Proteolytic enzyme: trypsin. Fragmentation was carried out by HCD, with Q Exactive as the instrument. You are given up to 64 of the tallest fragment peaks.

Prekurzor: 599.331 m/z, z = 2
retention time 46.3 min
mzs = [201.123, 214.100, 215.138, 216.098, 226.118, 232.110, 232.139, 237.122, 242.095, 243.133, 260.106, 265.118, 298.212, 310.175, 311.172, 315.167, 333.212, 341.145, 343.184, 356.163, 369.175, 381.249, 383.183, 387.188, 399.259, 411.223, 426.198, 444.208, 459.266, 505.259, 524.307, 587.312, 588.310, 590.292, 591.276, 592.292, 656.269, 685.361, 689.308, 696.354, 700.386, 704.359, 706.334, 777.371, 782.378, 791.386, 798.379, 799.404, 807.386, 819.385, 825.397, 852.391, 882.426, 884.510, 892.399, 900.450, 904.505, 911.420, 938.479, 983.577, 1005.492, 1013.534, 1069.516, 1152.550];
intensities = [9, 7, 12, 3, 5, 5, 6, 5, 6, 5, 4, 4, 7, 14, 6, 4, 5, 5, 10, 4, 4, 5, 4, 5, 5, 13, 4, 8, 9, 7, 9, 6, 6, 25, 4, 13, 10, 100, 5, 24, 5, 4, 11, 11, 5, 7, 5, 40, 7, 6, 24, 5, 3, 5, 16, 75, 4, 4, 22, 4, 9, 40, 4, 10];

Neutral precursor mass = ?
M = (m/z − 1.00728) × 2 = 1196.647 Da.

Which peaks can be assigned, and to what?
y2 +GR at 232.139, y4 +NI at 459.266, y5 +E at 588.310, y6 +P at 685.361, y6 2+ at 343.184, y7 +N at 799.404, y8 +T at 900.450, y9 +I at 1013.534, b3 +ALI at 298.212, b4 +T at 399.259, y7-NH3 at 782.378, b4-H2O at 381.249, internal-IT at 215.138, internal-TN at 216.098, internal-NPE at 341.145

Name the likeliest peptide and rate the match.
ALITNPENIGR (99%)

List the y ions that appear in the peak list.
y2, y4, y5, y6, y7, y8 and y9.

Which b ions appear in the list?
b3 and b4.

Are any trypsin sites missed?
There are none.

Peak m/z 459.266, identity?
m/z 459.266 is assigned as y4, that is, the last 4 residues (NIGR), charge 1+.